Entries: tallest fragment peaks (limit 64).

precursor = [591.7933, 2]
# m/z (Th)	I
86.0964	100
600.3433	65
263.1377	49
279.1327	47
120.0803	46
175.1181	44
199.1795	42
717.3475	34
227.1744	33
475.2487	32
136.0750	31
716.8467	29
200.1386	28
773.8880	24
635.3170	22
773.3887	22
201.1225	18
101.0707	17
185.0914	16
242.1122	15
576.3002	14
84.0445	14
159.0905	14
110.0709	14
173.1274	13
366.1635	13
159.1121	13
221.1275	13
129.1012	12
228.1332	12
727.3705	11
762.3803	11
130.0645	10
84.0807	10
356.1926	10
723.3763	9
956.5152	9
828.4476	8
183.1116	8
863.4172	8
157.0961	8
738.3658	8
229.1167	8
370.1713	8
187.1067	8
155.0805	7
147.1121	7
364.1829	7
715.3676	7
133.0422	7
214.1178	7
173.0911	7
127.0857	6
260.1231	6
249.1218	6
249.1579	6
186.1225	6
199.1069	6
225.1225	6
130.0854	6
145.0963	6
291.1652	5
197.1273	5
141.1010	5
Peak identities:
147.1121,y1 +K
291.1652,y3 +SG
475.2487,y5 +PS
576.3002,y6 +T
762.3803,y7 +W
863.4172,y8 +T
173.0911,b2 +AT
129.1012,y1-H2O
130.0854,y1-NH3
186.1225,y2-H2O
187.1067,y2-NH3
155.0805,b2-H2O
145.0963,a2
84.0807,imm. K-NH3
120.0803,imm. F
159.0905,imm. W
Top hit: ATFTWTPSSGK
Assignment confidence: fairly high
Runners-up: n/a
Modified residues: none | Molecular formula: C54H79N13O17 | Calculated monoisotopic mass: 1181.5717 Da | Bonds covered: 7 of 10 | Neutral mass: 1181.572 Da | Residues whose order the peaks leave open: A1-T2, P7-S8, S9-G10

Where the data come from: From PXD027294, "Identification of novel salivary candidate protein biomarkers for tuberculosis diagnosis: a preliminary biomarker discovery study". Organism of origin: Homo sapiens. Sample details: material: saliva. Digest: trypsin. Data were collected with HCD fragmentation on Q Exactive.